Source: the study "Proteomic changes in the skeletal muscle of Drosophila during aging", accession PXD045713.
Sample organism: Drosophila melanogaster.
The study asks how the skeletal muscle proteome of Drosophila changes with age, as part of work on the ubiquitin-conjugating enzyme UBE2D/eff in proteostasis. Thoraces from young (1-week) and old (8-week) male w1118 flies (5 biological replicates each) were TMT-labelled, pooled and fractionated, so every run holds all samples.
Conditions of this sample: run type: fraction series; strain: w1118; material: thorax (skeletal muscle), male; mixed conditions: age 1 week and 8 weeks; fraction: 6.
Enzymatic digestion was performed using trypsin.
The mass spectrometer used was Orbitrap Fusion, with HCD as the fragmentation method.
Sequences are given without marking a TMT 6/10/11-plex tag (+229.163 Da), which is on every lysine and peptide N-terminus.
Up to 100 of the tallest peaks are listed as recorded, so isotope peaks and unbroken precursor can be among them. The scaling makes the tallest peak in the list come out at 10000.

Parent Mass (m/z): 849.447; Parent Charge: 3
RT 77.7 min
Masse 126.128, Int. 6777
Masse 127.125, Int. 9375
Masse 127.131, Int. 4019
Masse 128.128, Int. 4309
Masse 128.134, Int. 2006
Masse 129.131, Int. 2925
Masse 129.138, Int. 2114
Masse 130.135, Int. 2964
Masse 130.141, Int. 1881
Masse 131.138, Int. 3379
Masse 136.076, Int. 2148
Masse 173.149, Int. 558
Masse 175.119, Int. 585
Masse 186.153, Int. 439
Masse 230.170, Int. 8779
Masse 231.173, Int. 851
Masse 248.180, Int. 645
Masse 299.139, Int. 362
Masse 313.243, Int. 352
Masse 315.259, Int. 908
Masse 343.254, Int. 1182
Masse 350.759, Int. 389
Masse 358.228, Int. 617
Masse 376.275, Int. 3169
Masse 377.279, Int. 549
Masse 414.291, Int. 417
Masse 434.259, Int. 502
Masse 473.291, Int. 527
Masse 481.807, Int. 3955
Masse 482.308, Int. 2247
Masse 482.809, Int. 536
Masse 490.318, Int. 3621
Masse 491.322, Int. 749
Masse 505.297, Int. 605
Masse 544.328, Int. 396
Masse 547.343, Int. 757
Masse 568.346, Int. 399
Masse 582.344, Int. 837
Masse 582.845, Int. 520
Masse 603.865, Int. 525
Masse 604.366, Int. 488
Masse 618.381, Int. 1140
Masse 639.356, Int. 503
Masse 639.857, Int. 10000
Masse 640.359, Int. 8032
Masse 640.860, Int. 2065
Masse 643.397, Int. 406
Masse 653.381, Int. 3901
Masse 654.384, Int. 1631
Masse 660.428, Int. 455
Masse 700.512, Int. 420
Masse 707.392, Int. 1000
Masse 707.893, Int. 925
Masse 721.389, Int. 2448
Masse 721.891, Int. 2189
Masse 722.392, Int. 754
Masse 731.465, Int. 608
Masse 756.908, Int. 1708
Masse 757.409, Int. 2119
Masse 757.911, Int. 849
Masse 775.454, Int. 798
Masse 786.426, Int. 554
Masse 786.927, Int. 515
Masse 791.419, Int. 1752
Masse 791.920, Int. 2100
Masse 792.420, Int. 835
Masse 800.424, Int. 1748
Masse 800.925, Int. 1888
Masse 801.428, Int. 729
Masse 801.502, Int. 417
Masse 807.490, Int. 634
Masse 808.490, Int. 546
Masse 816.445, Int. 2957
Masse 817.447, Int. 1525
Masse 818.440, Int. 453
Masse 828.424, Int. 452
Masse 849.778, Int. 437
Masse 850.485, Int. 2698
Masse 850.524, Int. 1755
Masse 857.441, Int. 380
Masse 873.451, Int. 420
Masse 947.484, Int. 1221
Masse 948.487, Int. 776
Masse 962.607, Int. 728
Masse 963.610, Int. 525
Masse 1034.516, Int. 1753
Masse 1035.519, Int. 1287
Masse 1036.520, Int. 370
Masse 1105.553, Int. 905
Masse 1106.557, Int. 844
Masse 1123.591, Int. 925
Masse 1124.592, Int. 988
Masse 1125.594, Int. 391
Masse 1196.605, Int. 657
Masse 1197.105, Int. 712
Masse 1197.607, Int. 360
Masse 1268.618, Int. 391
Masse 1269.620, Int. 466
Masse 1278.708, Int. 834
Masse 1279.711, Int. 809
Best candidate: IKFDSNDYASMYYNK
P(correct): 0.99
Mods: only the fixed ones
Theoretical neutral mass: 2545.3131 Da
Cleavages seen: 12 of 14
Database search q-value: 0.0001
Organism: Drosophila melanogaster
Precursor neutral mass: 2545.319 Da
What each peak is: 376.275 -> y1; 490.318 -> y2; 653.381 -> y3; 816.445 -> y4; 947.484 -> y5; 1034.516 -> y6; 1105.553 -> y7; 1268.618 -> y8; 343.254 -> b1; 700.512 -> b2; 350.759 -> b2^2; 962.607 -> b4; 481.807 -> b4^2; 582.344 -> b6^2; 1278.708 -> b7; 639.857 -> b7^2; 721.389 -> b8^2; 756.908 -> b9^2; 800.424 -> b10^2; 473.291 -> y2-NH3; 791.419 -> b10-H2O^2; 315.259 -> a1; 707.392 -> int(KFDS); 136.076 -> imm Y; 230.170 -> tag ion; 126.128 -> reporter; 127.125 -> reporter; 127.131 -> reporter; 128.128 -> reporter; 128.134 -> reporter; 129.131 -> reporter; 129.138 -> reporter; 130.135 -> reporter; 130.141 -> reporter; 131.138 -> reporter; 231.173 -> tag ion M+1; 377.279 -> y1 M+1; 482.308 -> b4^2 M+1; 482.809 -> b4^2 M+2; 491.322 -> y2 M+1; 582.845 -> b6^2 M+1; 640.359 -> b7^2 M+1; 640.860 -> b7^2 M+2; 654.384 -> y3 M+1; 721.891 -> b8^2 M+1; 722.392 -> b8^2 M+2; 757.409 -> b9^2 M+1; 757.911 -> b9^2 M+2; 791.920 -> b10-H2O^2 M+1; 792.420 -> b10-H2O^2 M+2; 800.925 -> b10^2 M+1; 801.428 -> b10^2 M+2; 817.447 -> y4 M+1; 948.487 -> y5 M+1; 963.610 -> b4 M+1; 1035.519 -> y6 M+1; 1036.520 -> y6 M+2; 1106.557 -> y7 M+1; 1269.620 -> y8 M+1; 1279.711 -> b7 M+1